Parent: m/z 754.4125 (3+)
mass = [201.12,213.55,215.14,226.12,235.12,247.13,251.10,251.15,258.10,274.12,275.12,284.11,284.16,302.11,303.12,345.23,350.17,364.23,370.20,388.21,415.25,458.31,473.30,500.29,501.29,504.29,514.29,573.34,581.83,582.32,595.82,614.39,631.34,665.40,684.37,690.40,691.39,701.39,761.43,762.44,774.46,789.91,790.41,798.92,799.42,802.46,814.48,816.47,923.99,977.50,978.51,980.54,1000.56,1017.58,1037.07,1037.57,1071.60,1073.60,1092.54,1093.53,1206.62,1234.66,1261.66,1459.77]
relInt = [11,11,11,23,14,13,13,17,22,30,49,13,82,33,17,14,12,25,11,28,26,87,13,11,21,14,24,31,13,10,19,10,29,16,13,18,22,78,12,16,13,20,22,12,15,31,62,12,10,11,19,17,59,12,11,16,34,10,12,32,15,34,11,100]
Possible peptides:
  STLLIHHPQYAWLQDLGLR - confident
PTMs: none
Calculated mass: 2260.2117 Da
Mass error: +1.8 ppm
Share of listed intensity explained: 64%
Bond coverage: 13 of 18
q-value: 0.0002
From protein: Alpha-aminoadipic semialdehyde dehydrogenase (Aldh7a1, Q64057)
Taxon: Rattus norvegicus
Observed mass: 2260.216 Da
Stretches of unproven order: S1-T2, I5-H6, P8-Q9, G17-R19
Peaks accounted for: 345.23 [y3], 458.31 [y4], 573.34 [y5], 701.39 [y6], 814.48 [y7], 1000.56 [y8], 1071.60 [y9], 1234.66 [y10], 1459.77 [y12], 798.92 [y13^2], 923.99 [y15^2], 980.54 [y16^2], 1037.07 [y17^2], 665.40 [b6], 802.46 [b7], 514.29 [b9^2], 595.82 [b10^2], 1261.66 [b11], 631.34 [b11^2], 684.37 [y6-NH3], 789.91 [y13-H2O^2], 790.41 [y13-NH3^2], 284.16 [b3-H2O], 978.51 [b17-H2O^2], 774.46 [a7], 215.14 [int TL], 226.12 [int PQ], 235.12 [int HP], 251.15 [int IH], 388.21 [int IHH], 799.42 [y13^2 M+1], 1037.57 [y17^2 M+1]

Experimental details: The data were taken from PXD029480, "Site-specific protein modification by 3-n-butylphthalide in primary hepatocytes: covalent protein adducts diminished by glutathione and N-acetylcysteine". Derived from Rattus norvegicus. Cleavage enzyme: trypsin. Tandem mass spectra were obtained on Q Exactive HF-X.